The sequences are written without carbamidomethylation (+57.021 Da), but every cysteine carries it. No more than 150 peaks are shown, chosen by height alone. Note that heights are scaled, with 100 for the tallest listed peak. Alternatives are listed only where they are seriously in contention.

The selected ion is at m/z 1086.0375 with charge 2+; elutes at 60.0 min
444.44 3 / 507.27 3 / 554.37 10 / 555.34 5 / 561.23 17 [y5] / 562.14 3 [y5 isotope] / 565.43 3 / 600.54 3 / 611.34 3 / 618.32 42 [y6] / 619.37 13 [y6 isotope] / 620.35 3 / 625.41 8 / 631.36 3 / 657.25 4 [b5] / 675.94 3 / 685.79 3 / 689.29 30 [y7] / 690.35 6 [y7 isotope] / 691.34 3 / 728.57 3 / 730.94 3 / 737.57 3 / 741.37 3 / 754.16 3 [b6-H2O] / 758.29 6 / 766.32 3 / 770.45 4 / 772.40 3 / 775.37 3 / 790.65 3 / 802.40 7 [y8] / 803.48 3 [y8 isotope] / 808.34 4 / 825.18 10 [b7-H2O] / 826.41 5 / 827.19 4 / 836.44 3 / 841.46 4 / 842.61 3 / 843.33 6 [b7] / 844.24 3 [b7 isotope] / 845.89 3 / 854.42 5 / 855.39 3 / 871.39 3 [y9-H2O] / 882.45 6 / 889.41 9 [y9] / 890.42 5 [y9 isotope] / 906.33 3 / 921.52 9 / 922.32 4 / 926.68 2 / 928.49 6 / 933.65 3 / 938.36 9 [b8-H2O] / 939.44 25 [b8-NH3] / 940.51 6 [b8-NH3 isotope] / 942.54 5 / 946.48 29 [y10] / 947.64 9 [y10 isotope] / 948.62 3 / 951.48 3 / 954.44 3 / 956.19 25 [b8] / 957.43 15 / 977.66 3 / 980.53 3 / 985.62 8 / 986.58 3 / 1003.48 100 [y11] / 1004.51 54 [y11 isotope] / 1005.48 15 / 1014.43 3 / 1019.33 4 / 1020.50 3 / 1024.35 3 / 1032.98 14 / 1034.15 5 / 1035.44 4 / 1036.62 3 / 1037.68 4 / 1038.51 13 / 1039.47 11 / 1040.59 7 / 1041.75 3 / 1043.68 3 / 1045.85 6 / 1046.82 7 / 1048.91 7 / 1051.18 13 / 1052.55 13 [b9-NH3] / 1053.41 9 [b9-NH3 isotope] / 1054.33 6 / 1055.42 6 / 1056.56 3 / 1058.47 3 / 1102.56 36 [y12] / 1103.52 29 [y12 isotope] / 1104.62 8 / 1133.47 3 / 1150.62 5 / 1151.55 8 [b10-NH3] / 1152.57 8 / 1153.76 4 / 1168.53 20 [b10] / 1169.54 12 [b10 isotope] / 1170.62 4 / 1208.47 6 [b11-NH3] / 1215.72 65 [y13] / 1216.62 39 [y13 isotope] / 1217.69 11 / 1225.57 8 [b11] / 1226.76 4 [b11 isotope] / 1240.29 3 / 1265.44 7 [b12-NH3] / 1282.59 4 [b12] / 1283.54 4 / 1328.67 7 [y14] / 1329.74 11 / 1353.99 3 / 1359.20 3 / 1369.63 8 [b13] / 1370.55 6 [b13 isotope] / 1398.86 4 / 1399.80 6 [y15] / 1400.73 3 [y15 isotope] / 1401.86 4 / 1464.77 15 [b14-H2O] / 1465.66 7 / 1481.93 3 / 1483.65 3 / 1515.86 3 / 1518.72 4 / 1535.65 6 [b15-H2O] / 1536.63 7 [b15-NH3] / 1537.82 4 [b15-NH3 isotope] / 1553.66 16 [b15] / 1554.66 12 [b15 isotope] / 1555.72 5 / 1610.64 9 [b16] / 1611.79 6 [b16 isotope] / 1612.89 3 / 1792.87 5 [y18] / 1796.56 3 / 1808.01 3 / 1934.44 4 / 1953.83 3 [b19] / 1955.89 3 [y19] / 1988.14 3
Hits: {"TNYDYDAIIVGGSIAGPVM(+15.99)AK": "99%"}
Mods: oxidation on M19
Monoisotopic mass: 2170.0616 Da
Matched intensity: 63%
Bond coverage: 15 of 20
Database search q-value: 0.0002
Protein match: Squalene monooxygenase (TCDM_04105, V5BRL1)

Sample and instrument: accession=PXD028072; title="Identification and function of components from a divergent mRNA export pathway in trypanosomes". In terms of species, the sample is from Trypanosoma cruzi Dm28c. Sample conditions: strain: Dm28c; genotype: wild type. The protease here was trypsin. Spectrometer: LTQ Orbitrap XL ETD. The fragment scans are low resolution (about ±0.5 m/z).